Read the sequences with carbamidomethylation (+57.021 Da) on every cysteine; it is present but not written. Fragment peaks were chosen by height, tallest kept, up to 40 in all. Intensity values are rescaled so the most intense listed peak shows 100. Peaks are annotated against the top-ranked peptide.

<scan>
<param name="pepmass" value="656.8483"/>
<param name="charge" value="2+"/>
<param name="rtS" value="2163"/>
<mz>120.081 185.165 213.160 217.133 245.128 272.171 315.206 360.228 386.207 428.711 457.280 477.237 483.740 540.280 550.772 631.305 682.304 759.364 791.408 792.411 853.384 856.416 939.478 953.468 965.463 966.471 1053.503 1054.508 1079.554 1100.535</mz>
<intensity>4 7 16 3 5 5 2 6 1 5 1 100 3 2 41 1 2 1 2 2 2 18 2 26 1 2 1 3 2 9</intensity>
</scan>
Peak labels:
m/z 120.081: F immonium
m/z 185.165: a2
m/z 213.160: b2
m/z 217.133: FP-CO internal
m/z 245.128: FP internal
m/z 272.171: y2
m/z 360.228: b3
m/z 428.711: y8 2+
m/z 457.280: b4
m/z 477.237: y9 2+
m/z 550.772: y10 2+
m/z 631.305: y5
m/z 759.364: y7
m/z 856.416: y8
m/z 953.468: y9
m/z 1100.535: y10
First choice: VIFPPGATEEPR - confident
Formula: C60H93N15O18 | Monoisotopic mass: 1311.6823 Da | Bonds covered: 6 of 11

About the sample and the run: Experimental condition: run type: standard. Note that fragmentation was by HCD. No biological sample was used; the peptides were synthesised.